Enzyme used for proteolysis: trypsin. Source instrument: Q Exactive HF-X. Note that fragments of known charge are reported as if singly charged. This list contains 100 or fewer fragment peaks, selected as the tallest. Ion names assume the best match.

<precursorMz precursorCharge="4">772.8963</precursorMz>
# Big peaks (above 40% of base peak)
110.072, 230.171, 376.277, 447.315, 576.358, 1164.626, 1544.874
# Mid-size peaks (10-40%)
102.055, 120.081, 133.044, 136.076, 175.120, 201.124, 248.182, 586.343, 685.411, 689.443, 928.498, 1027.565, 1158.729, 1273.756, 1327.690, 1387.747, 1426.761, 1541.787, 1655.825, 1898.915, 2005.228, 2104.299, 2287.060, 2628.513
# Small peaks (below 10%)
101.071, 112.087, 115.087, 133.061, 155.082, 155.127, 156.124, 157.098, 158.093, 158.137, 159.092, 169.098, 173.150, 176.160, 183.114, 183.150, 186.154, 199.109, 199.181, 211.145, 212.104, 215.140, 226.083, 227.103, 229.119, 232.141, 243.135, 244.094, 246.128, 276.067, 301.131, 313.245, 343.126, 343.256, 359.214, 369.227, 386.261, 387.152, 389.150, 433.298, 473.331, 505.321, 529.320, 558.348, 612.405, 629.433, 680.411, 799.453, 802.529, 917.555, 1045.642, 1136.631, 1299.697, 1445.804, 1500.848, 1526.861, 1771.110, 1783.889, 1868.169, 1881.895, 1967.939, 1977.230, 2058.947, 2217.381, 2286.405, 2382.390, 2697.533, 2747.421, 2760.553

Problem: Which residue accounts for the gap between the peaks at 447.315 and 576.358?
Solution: The gap comes to 129.043. The residue that fits is glutamate (E), residue mass 129.043.

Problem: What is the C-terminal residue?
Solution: Lysine (K).

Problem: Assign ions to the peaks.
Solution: [(376.28, "y1+"), (447.32, "y2+"), (576.36, "y3+"), (689.44, "y4+"), (802.53, "y5+"), (917.56, "y6+"), (359.21, "b1+"), (529.32, "b3+"), (586.34, "b4+"), (685.41, "b5+"), (799.45, "b6+"), (928.50, "b7+"), (1027.57, "b8+"), (1164.63, "b9+"), (1327.69, "b10+"), (1426.76, "b11+"), (1541.79, "b12+"), (1655.83, "b13+"), (1783.89, "b14+"), (1898.92, "b15+"), (2058.95, "b16+"), (2287.06, "b18+"), (558.35, "y3-H2O+"), (1881.90, "b15-NH3+"), (1136.63, "a9+"), (1299.70, "a10+"), (157.10, "GV internal"), (201.12, "EV-CO internal"), (215.14, "IE-CO internal"), (226.08, "NE-H2O internal"), (229.12, "EV internal"), (243.14, "IE internal"), (244.09, "NE internal"), (276.07, "DC(cam) internal"), (301.13, "HY internal"), (389.15, "DC(cam)I internal"), (101.07, "Q immonium"), (102.06, "E immonium"), (110.07, "H immonium"), (133.04, "C(cam) immonium"), (136.08, "Y immonium"), (230.17, "tag ion")]

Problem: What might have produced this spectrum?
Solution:
1. (tmt)-EGLGVNEVHYVDNQDC(cam)IDLIEAK(tmt) [0.99]